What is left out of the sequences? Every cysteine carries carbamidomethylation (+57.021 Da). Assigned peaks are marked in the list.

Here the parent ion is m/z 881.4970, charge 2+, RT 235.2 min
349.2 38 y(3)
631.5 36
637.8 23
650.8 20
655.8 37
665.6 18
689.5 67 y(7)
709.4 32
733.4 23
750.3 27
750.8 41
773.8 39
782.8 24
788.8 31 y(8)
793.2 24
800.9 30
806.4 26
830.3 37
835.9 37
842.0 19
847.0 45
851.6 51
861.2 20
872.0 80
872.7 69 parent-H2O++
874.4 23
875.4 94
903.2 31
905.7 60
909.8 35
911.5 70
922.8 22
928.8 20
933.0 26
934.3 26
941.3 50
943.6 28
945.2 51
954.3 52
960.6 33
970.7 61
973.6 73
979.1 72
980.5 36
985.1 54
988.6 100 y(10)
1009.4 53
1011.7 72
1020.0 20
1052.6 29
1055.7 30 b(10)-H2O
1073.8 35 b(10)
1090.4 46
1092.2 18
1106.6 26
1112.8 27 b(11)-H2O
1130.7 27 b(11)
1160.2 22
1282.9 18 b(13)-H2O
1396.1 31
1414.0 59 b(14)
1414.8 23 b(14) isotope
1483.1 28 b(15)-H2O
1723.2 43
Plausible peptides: {"VDLISVFEAVGAVLSDK": "90%"}
Elemental formula: C80H132N18O26 | Calculated monoisotopic mass: 1760.9560 Da | Backbone bonds with an ion: 5 of 16 | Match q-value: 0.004 | Order taken from the database: V1-F7, E8-A9, A12-L14, S15-K17

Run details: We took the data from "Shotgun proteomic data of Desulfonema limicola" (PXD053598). Sample: Desulfonema limicola str. Jadebusen. For digestion, trypsin was used. MS instrument: Bruker Daltonics amaZon series. Fragment masses are of low resolution, good to about 0.5 m/z.